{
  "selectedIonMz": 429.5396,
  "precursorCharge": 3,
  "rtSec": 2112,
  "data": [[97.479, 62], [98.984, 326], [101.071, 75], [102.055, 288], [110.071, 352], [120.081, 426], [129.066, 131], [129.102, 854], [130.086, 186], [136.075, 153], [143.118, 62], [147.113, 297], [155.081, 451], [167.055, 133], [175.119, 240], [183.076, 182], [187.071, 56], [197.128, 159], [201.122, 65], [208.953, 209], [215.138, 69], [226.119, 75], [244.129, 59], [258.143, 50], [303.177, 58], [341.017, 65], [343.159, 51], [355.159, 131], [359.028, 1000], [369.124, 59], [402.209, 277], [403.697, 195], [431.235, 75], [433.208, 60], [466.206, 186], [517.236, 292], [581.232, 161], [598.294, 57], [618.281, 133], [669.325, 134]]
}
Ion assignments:
ion	m/z
y(1) +R	175.119
y(4) +GSM[Oxidation]	466.206
y(5) +D	581.232
y(4)-CH4SO	402.209
y(5)-CH4SO	517.236
y(6)-CH4SO	618.281
imm. E	102.055
imm. F	120.081
Putative IDs:
* TEKFVTDGSM[Oxidation]R, low
* TKEFVTDGSM[Oxidation]R, very low
Measured neutral mass: 1285.597 Da

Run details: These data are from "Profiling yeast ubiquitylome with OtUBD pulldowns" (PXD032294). Source organism: Saccharomyces cerevisiae. Conditions of this sample: material: whole cell lysate, affinity pulldown eluate; medium: YPD; time: mid-exponential phase. For digestion, trypsin was used. MS instrument: Q Exactive.